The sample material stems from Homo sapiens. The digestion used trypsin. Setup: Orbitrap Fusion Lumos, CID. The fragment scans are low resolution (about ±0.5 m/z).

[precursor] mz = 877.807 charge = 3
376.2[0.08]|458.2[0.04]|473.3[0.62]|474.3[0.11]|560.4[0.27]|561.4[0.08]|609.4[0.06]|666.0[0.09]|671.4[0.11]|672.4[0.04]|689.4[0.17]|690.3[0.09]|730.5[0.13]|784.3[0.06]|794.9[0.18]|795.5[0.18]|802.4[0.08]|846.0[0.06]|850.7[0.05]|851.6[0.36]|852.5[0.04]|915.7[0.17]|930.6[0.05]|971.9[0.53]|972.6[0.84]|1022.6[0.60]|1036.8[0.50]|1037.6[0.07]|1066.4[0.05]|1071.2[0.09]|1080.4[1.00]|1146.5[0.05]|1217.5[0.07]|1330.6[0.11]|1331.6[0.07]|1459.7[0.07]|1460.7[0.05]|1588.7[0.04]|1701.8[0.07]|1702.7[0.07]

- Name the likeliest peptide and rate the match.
  (tmt)-AM(ox)LEAQQEALEELQLESPK(tmt)
P(correct): 99%
Runners-up: none close

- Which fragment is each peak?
  b17²⁺ at 1080.4, y2 at 473.3, b15²⁺ or y15²⁺ at 971.9, b16²⁺ at 1036.8, b13²⁺ at 851.6, y3 at 560.4, b12²⁺ at 794.9, y4 at 689.4, b14²⁺ at 915.7, b11²⁺ at 730.5, y2+i at 474.3, b10 at 1330.6, y4-H2O at 671.4, b10²⁺ at 666.0, b17-H2O²⁺ at 1071.2, y5 at 802.4, y1 at 376.2, b13 at 1701.8, b9 at 1217.5, b10+i at 1331.6, b11 at 1459.7, b13+i at 1702.7, b9²⁺ at 609.4, y6 at 930.6, b8 at 1146.5, b11+i at 1460.7, b12 at 1588.7, y4-H2O+i at 672.4

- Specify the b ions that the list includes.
  b8, b9, b10, b11, b12, b13, b14, b16 and b17.

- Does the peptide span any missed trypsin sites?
  It has none.

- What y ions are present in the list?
  y1, y2, y3, y4, y5 and y6.

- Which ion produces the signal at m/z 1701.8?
  m/z 1701.8 is identified as b13, representing the first 13 residues (AMLEAQQEALEEL), charge 1+.